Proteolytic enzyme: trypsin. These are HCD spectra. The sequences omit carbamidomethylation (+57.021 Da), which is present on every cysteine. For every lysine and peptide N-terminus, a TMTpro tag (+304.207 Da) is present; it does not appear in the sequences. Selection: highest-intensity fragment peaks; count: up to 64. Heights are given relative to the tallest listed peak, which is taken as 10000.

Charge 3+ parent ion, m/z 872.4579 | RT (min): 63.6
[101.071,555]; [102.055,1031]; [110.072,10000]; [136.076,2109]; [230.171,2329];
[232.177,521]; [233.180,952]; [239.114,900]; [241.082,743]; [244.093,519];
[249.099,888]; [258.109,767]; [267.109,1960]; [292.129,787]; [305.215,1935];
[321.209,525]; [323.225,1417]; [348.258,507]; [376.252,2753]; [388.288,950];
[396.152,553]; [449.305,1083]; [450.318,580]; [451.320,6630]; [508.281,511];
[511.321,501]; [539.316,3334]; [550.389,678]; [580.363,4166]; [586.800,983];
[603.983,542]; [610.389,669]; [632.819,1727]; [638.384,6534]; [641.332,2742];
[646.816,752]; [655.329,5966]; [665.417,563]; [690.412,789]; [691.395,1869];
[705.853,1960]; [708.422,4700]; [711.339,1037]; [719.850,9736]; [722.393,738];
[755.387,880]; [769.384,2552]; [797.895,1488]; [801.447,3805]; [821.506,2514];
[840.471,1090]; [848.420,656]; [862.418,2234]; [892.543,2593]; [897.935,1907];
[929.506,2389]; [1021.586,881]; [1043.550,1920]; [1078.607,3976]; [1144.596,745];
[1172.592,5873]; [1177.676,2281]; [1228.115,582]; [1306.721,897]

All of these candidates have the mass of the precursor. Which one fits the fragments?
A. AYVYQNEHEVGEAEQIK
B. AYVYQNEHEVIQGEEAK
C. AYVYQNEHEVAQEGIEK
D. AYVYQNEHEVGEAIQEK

Option: D; peptide: AYVYQNEHEVGEAIQEK. Matched b and y ions by option: 21 for A, 15 for B, 16 for C and 23 for D.

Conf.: firm, 99%
Peak annotations:
101.071: Q immonium
102.055: E immonium
110.072: H immonium
136.076: Y immonium
239.114: int EH-CO
244.093: int NE
249.099: int EH-H2O
258.109: int QE
267.109: int EH
292.129: int YQ
305.215: whole tag
348.258: a1
376.252: b1
396.152: int EHE
451.320: y1
511.321: a2
539.316: b2
580.363: y2
610.389: a3
638.384: b3
646.816: b8-NH3 2+
655.329: b8 2+
690.412: y3-H2O
691.395: y3-NH3
708.422: y3
711.339: b9-NH3 2+
719.850: b9 2+
722.393: y10 2+
769.384: b10 2+
797.895: b11 2+
801.447: b4
821.506: y4
862.418: b12 2+
892.543: y5
897.935: b13 2+
929.506: b5
1021.586: y6
1043.550: b6
1078.607: y7
1144.596: a7
1172.592: b7
1177.676: y8
1306.721: y9